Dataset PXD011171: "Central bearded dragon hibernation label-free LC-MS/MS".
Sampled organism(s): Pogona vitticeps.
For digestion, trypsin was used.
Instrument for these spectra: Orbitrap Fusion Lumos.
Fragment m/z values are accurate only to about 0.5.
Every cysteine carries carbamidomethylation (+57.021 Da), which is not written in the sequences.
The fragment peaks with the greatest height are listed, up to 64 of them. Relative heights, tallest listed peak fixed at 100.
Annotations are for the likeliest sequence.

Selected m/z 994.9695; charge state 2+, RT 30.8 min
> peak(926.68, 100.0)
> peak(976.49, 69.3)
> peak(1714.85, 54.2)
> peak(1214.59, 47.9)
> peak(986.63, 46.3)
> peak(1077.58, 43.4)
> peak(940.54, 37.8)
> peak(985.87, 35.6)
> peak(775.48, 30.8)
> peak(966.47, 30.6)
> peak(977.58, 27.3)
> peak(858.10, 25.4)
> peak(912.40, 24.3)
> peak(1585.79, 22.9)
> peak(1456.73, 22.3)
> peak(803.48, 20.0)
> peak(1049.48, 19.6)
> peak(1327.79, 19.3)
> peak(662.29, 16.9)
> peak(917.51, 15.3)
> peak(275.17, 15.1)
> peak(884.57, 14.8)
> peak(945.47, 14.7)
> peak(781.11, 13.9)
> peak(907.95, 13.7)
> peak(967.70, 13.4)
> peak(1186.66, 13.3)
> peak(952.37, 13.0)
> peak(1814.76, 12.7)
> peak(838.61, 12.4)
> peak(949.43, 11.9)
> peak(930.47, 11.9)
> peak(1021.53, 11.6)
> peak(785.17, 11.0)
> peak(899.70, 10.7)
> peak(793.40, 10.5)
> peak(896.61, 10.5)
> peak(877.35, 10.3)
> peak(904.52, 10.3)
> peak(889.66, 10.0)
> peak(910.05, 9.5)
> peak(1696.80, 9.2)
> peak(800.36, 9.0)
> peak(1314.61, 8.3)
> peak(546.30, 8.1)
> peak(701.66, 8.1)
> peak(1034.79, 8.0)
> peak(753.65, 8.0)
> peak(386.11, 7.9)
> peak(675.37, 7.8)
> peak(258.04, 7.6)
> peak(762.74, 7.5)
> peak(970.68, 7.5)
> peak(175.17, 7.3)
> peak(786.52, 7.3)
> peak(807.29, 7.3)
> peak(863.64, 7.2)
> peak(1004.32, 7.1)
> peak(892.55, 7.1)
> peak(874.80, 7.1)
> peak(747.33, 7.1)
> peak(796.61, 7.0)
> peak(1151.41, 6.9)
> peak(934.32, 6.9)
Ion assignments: [(175.17, "y1"), (258.04, "b2-NH3"), (275.17, "b2"), (386.11, "b3-H2O"), (546.30, "y4"), (662.29, "b5"), (675.37, "y5"), (747.33, "a6"), (775.48, "b6"), (786.52, "y6-NH3"), (793.40, "y12 2+"), (803.48, "y6"), (858.10, "y13 2+"), (907.95, "b14 2+"), (912.40, "b7"), (917.51, "y14-H2O 2+"), (926.68, "y14 2+"), (940.54, "y7"), (985.87, "parent-H2O 2+"), (1021.53, "a8"), (1049.48, "b8"), (1077.58, "y8"), (1186.66, "b9"), (1214.59, "y9"), (1314.61, "b10"), (1327.79, "y10"), (1456.73, "y11"), (1585.79, "y12"), (1696.80, "y13-H2O"), (1714.85, "y13"), (1814.76, "b14")]
Best hit: HHEEEIHHHKEEIER
Reliability: confident
Modifications: none; Chemical formula: C84H125N29O28; Error: -0.2 ppm; Share of listed intensity explained: 60%; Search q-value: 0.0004; Source protein: ATPase inhibitor, mitochondrial (ATP5IF1, A0A6J0V3U2); Taxon: Pogona vitticeps; Residues the ladder does not order: E12-E14